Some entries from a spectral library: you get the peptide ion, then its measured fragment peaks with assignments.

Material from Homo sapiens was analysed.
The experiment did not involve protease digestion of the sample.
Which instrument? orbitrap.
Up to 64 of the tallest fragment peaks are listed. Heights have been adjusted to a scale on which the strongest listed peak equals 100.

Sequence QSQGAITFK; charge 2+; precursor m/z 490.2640
- peak_mz=110.071; intensity=7
- peak_mz=121.086; intensity=5
- peak_mz=126.055; intensity=4
- peak_mz=129.066; intensity=3
- peak_mz=129.102; intensity=21; assignment=y1-H2O
- peak_mz=130.086; intensity=8; assignment=y1-NH3
- peak_mz=131.070; intensity=19
- peak_mz=133.086; intensity=100
- peak_mz=136.076; intensity=5
- peak_mz=143.118; intensity=3
- peak_mz=147.065; intensity=29
- peak_mz=147.113; intensity=13; assignment=y1
- peak_mz=150.058; intensity=3
- peak_mz=159.113; intensity=3
- peak_mz=163.097; intensity=4
- peak_mz=170.092; intensity=3
- peak_mz=171.076; intensity=7
- peak_mz=173.128; intensity=3
- peak_mz=175.096; intensity=11
- peak_mz=177.112; intensity=24
- peak_mz=181.061; intensity=2
- peak_mz=183.149; intensity=4
- peak_mz=184.073; intensity=2
- peak_mz=187.144; intensity=8
- peak_mz=191.091; intensity=23
- peak_mz=197.129; intensity=2
- peak_mz=198.087; intensity=5; assignment=b2-H2O
- peak_mz=199.071; intensity=5; assignment=b2-NH3
- peak_mz=203.081; intensity=3
- peak_mz=215.139; intensity=2
- peak_mz=216.098; intensity=3; assignment=b2
- peak_mz=219.123; intensity=3
- peak_mz=221.129; intensity=4
- peak_mz=221.139; intensity=3
- peak_mz=235.118; intensity=5
- peak_mz=239.149; intensity=16
- peak_mz=257.124; intensity=2; assignment=int QGA
- peak_mz=294.181; intensity=11; assignment=y2
- peak_mz=309.120; intensity=4
- peak_mz=325.187; intensity=4
- peak_mz=327.131; intensity=4; assignment=b3-NH3
- peak_mz=339.203; intensity=2
- peak_mz=343.197; intensity=3; assignment=int GAIT
- peak_mz=367.125; intensity=2
- peak_mz=369.176; intensity=3
- peak_mz=384.151; intensity=6; assignment=b4-NH3
- peak_mz=395.229; intensity=12; assignment=y3
- peak_mz=413.237; intensity=5
- peak_mz=426.208; intensity=2
- peak_mz=436.219; intensity=2
- peak_mz=436.256; intensity=2
- peak_mz=454.206; intensity=7; assignment=b5-H2O
- peak_mz=454.229; intensity=2
- peak_mz=459.279; intensity=3
- peak_mz=462.283; intensity=9
- peak_mz=481.259; intensity=3; assignment=precursor-H2O++
- peak_mz=508.314; intensity=4; assignment=y4
- peak_mz=567.288; intensity=3; assignment=b6-H2O
- peak_mz=582.359; intensity=3
- peak_mz=636.371; intensity=11; assignment=y6
- peak_mz=650.327; intensity=5
- peak_mz=679.414; intensity=3
- peak_mz=747.405; intensity=5; assignment=y7-NH3
- peak_mz=766.445; intensity=2
Confidence: almost certain, 99%

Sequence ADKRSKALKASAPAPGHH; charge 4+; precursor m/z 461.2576
- peak_mz=110.071; intensity=100; assignment=H immonium
- peak_mz=113.071; intensity=9
- peak_mz=115.087; intensity=13
- peak_mz=129.103; intensity=98
- peak_mz=131.081; intensity=9
- peak_mz=136.062; intensity=21
- peak_mz=141.102; intensity=19
- peak_mz=145.061; intensity=11
- peak_mz=147.113; intensity=10
- peak_mz=159.077; intensity=18; assignment=a2
- peak_mz=159.113; intensity=14
- peak_mz=169.097; intensity=13
- peak_mz=173.129; intensity=38
- peak_mz=187.072; intensity=8; assignment=b2
- peak_mz=189.087; intensity=11
- peak_mz=195.088; intensity=8
- peak_mz=201.124; intensity=10
- peak_mz=203.082; intensity=15
- peak_mz=224.109; intensity=25; assignment=y4++
- peak_mz=227.031; intensity=23
- peak_mz=259.165; intensity=16
- peak_mz=275.126; intensity=28; assignment=y2-H2O
- peak_mz=292.141; intensity=37; assignment=int PGH
- peak_mz=305.118; intensity=10
- peak_mz=308.154; intensity=12; assignment=y6++
- peak_mz=310.151; intensity=15
- peak_mz=311.146; intensity=73
- peak_mz=315.120; intensity=10
- peak_mz=350.158; intensity=17; assignment=y3
- peak_mz=359.029; intensity=31
- peak_mz=379.221; intensity=8; assignment=b7++
- peak_mz=380.239; intensity=10
- peak_mz=391.708; intensity=10
- peak_mz=429.089; intensity=11
- peak_mz=429.200; intensity=19; assignment=y4-H2O
- peak_mz=432.930; intensity=8
- peak_mz=433.264; intensity=22
- peak_mz=433.291; intensity=13
- peak_mz=442.596; intensity=9
- peak_mz=447.210; intensity=86; assignment=y4
- peak_mz=478.823; intensity=11
- peak_mz=499.810; intensity=9; assignment=b9++
- peak_mz=518.247; intensity=11; assignment=y5
- peak_mz=526.324; intensity=16; assignment=b10-H2O++
- peak_mz=535.326; intensity=11; assignment=b10++
- peak_mz=578.845; intensity=10; assignment=b11++
- peak_mz=605.357; intensity=7; assignment=b12-H2O++
- peak_mz=615.299; intensity=9; assignment=y6
- peak_mz=664.302; intensity=17
- peak_mz=721.321; intensity=41
- peak_mz=757.431; intensity=8; assignment=b7
- peak_mz=870.514; intensity=9; assignment=b8
- peak_mz=883.582; intensity=16
- peak_mz=887.542; intensity=9
- peak_mz=898.499; intensity=14
- peak_mz=1024.636; intensity=15
- peak_mz=1041.654; intensity=51
- peak_mz=1138.670; intensity=13; assignment=b11-H2O
- peak_mz=1179.387; intensity=21
- peak_mz=1179.489; intensity=10
- peak_mz=1227.718; intensity=70; assignment=b12
- peak_mz=1253.728; intensity=25
- peak_mz=1278.767; intensity=15
- peak_mz=1334.598; intensity=8
Confidence: almost certain, 99%

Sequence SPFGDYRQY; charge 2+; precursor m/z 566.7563
- peak_mz=110.071; intensity=7
- peak_mz=112.087; intensity=3; assignment=R-NH3 immonium
- peak_mz=120.081; intensity=57; assignment=F immonium
- peak_mz=129.102; intensity=8
- peak_mz=130.086; intensity=2
- peak_mz=136.076; intensity=16; assignment=Y immonium
- peak_mz=147.112; intensity=2
- peak_mz=157.097; intensity=49; assignment=a2
- peak_mz=157.108; intensity=2
- peak_mz=182.081; intensity=3; assignment=y1
- peak_mz=184.074; intensity=2
- peak_mz=185.092; intensity=25; assignment=b2
- peak_mz=203.081; intensity=4
- peak_mz=205.097; intensity=3; assignment=int FG
- peak_mz=209.165; intensity=3
- peak_mz=217.134; intensity=22; assignment=int PF-CO
- peak_mz=226.119; intensity=3
- peak_mz=227.032; intensity=2
- peak_mz=228.160; intensity=2
- peak_mz=229.165; intensity=4
- peak_mz=244.166; intensity=2
- peak_mz=245.129; intensity=4; assignment=int PF
- peak_mz=292.129; intensity=4; assignment=y2-H2O
- peak_mz=293.113; intensity=5; assignment=y2-NH3
- peak_mz=303.145; intensity=9
- peak_mz=310.141; intensity=3; assignment=y2
- peak_mz=314.150; intensity=6; assignment=b3-H2O
- peak_mz=320.124; intensity=6; assignment=int FGD
- peak_mz=320.171; intensity=3; assignment=int YR
- peak_mz=322.249; intensity=5
- peak_mz=331.164; intensity=2
- peak_mz=341.218; intensity=13
- peak_mz=389.231; intensity=2
- peak_mz=432.189; intensity=2
- peak_mz=435.333; intensity=5
- peak_mz=449.215; intensity=5; assignment=y3-NH3
- peak_mz=453.343; intensity=2
- peak_mz=454.266; intensity=3
- peak_mz=466.241; intensity=18; assignment=y3
- peak_mz=475.193; intensity=2
- peak_mz=492.219; intensity=4; assignment=int GDYR
- peak_mz=548.417; intensity=31
- peak_mz=594.268; intensity=3
- peak_mz=612.277; intensity=2; assignment=y4-NH3
- peak_mz=622.261; intensity=3
- peak_mz=629.304; intensity=100; assignment=y4
- peak_mz=638.290; intensity=3
- peak_mz=639.288; intensity=8
- peak_mz=723.415; intensity=3
- peak_mz=739.353; intensity=3
- peak_mz=744.332; intensity=9; assignment=y5
- peak_mz=784.327; intensity=2; assignment=y6-NH3
- peak_mz=785.359; intensity=8
- peak_mz=801.352; intensity=69; assignment=y6
- peak_mz=801.412; intensity=3
- peak_mz=809.735; intensity=2
- peak_mz=873.710; intensity=2
- peak_mz=887.439; intensity=3
- peak_mz=889.778; intensity=2
- peak_mz=931.393; intensity=4; assignment=y7-NH3
- peak_mz=948.420; intensity=98; assignment=y7
- peak_mz=995.480; intensity=3
- peak_mz=1045.475; intensity=2; assignment=y8
- peak_mz=1153.443; intensity=2
Confidence: almost certain, 99%